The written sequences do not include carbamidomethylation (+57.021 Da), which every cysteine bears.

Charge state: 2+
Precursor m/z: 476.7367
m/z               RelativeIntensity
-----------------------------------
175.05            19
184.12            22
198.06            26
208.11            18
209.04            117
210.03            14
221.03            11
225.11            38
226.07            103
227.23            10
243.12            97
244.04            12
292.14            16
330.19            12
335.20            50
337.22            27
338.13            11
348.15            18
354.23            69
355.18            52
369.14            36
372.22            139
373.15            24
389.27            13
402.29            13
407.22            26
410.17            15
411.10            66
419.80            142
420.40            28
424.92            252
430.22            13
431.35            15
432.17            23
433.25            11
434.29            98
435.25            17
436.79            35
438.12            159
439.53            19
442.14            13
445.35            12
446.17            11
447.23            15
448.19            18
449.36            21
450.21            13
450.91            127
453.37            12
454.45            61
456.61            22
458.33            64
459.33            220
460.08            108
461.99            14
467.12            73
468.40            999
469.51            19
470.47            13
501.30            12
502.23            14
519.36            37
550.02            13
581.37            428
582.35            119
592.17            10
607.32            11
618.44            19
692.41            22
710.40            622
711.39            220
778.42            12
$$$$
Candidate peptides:
1. NKEFVCR (near certain, 99%)
Calculated mass: 951.4596 Da
Labelled peaks:
- 335.20: y2
- 434.29: y3
- 581.37: y4
- 710.40: y5
- 419.80: y6++
- 243.12: b2
- 372.22: b3
- 519.36: b4
- 692.41: y5-H2O
- 225.11: b2-H2O
- 226.07: b2-NH3
- 354.23: b3-H2O
- 373.15: b3 isotope
- 435.25: y3 isotope
- 582.35: y4 isotope
- 711.39: y5 isotope

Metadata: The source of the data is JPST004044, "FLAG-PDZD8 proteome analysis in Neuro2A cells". Material from Mus musculus was analysed. Experimental condition: strain: Neuro2A; material: cells; extract: FLAG immunoprecipitate. The enzyme used for digestion was trypsin. Note that the instrument was LTQ Orbitrap. Low-resolution MS/MS; allow 0.5 m/z on fragment masses.